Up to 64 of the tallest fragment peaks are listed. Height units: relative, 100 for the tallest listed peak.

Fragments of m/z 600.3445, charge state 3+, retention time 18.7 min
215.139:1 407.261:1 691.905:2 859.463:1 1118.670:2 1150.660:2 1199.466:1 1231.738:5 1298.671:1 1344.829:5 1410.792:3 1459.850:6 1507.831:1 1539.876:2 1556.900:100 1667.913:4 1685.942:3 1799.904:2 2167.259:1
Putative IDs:
1) LEPDILLRAKQDFLK (confidence 99%)
Molecular formula: C83H139N21O23; Theoretical neutral mass: 1798.0353 Da; Mass error: -13.1 ppm; Explained intensity: 84%; Bond coverage: 6 of 14; Protein's organism: Rattus norvegicus; Observed mass: 1798.012 Da
Interpreted peaks:
407.261,y3
1231.738,y10
1344.829,y11
1459.850,y12
1556.900,y13
1685.942,y14
215.139,a2

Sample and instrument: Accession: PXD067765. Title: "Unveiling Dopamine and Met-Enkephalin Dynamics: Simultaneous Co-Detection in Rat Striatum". The sample originates from Rattus norvegicus. Recorded for this sample: material: striatal slice releasate; extract: C18 microbead capture. The peptides under study were measured in the absence of a protease digestion step. Run on timsTOF Pro 2.